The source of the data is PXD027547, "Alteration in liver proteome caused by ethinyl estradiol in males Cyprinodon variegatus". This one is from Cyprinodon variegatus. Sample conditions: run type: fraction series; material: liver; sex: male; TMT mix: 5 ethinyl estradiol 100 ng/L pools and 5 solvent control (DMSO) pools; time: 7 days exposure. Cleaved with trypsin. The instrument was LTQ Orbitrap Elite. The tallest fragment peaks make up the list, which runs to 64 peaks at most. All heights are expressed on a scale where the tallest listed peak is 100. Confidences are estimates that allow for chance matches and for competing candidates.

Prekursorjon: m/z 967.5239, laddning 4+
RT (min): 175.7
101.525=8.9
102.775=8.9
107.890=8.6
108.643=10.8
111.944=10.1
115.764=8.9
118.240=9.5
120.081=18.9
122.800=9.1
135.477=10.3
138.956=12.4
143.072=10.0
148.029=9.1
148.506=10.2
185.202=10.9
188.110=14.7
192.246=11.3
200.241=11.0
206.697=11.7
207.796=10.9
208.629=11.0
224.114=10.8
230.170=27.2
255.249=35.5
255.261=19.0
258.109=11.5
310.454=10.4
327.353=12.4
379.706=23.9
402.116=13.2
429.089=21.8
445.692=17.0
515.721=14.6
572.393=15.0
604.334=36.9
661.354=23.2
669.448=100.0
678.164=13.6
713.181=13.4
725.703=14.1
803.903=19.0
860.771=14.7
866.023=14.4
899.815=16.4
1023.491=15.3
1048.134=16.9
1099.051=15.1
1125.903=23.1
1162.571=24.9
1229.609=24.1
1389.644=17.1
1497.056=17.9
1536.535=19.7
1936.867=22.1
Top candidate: [TMT6plex]-GSMVGPFQEAAFALPISSMDK[TMT6plex]PVYTDPPVK[TMT6plex]
Probability correct: 60%
Observed mass: 3866.066 Da
Peak identities: 120.08 (imm(F)), 230.17 (tag ion), 572.39 (y(3)), 604.33 (b(4)), 661.35 (b(5)), 669.45 (y(4)), 1162.57 (b(9))